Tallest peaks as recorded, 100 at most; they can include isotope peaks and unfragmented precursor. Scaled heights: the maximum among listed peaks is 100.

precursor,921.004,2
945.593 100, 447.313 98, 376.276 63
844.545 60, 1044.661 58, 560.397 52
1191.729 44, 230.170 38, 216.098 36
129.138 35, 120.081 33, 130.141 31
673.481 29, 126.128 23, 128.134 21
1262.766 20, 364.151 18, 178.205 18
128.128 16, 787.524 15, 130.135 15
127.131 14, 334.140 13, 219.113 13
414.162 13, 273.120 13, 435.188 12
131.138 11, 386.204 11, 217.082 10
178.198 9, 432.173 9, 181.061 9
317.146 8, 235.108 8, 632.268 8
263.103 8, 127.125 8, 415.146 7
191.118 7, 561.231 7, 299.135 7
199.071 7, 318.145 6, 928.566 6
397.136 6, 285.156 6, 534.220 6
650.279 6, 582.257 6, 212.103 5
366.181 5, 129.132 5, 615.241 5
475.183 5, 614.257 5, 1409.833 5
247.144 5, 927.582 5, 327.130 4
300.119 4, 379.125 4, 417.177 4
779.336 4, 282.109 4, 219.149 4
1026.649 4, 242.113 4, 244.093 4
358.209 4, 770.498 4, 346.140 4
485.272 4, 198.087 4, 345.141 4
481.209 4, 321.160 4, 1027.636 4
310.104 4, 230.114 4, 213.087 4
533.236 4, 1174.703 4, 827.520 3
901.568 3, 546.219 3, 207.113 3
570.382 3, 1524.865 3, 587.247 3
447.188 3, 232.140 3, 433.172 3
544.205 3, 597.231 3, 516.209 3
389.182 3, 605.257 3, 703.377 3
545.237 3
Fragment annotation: 376.276 = y1; 447.313 = y2; 560.397 = y3; 673.481 = y4; 787.524 = y5; 844.545 = y6; 945.593 = y7; 1044.661 = y8; 1191.729 = y9; 1262.766 = y10; 1409.833 = y11; 1524.865 = y12; 216.098 = b2; 317.146 = b3; 432.173 = b4; 650.279 = b6; 770.498 = y5-NH3; 827.520 = y6-NH3; 927.582 = y7-H2O; 928.566 = y7-NH3; 1026.649 = y8-H2O; 1027.636 = y8-NH3; 1174.703 = y9-NH3; 198.087 = b2-H2O; 199.071 = b2-NH3; 299.135 = b3-H2O; 300.119 = b3-NH3; 414.162 = b4-H2O; 415.146 = b4-NH3; 561.231 = b5-H2O; 632.268 = b6-H2O; 779.336 = b7-H2O; 191.118 = internal-FA-CO; 212.103 = internal-QT-H2O; 217.082 = internal-TD; 219.113 = internal-FA; 219.149 = internal-FV-CO; 230.114 = internal-QT; 235.108 = internal-DF-CO; 247.144 = internal-FV; 263.103 = internal-DF; 273.120 = internal-TGN; 285.156 = internal-GNL; 327.130 = internal-QTD-H2O; 334.140 = internal-DFA; 345.141 = internal-QTD; 346.140 = internal-TDF-H2O; 364.151 = internal-TDF; 366.181 = internal-FAF; 386.204 = internal-TGNL; 435.188 = internal-TDFA; 481.209 = internal-DFAF; 120.081 = immonium F; 230.170 = whole tag; 126.128 = reporter ion; 127.125 = reporter ion; 127.131 = reporter ion; 128.128 = reporter ion; 128.134 = reporter ion; 129.132 = reporter ion; 129.138 = reporter ion; 130.135 = reporter ion; 130.141 = reporter ion; 131.138 = reporter ion; 433.172 = b4 M+1
Assignment: SQTDFAFVTGNLIAK[TMT6plex]
Confidence in the match: high, 99%
Modifications: a TMT 6/10/11-plex tag on K15; Elemental formula: C81[13C]4H134N19[15N]O25; Calculated monoisotopic mass: 1839.9934 Da; Backbone bonds with an ion: 13 of 14; Protein: Platelet-activating factor acetylhydrolase 2, cytoplasmic (Pafah2, Q8VDG7); Residues: 314-328; Organism: Mus musculus

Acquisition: Origin (species): Mus musculus. Experimental condition: run type: fraction series; material: liver; genotype: Hlcs floxed; time: 24 h fasted; tmt mix: eGFP-injected control and iCre-injected Hlcs liver knockout; fraction: 5. Digestion: trypsin. Fragmentation by HCD; spectra measured on Orbitrap Fusion Lumos.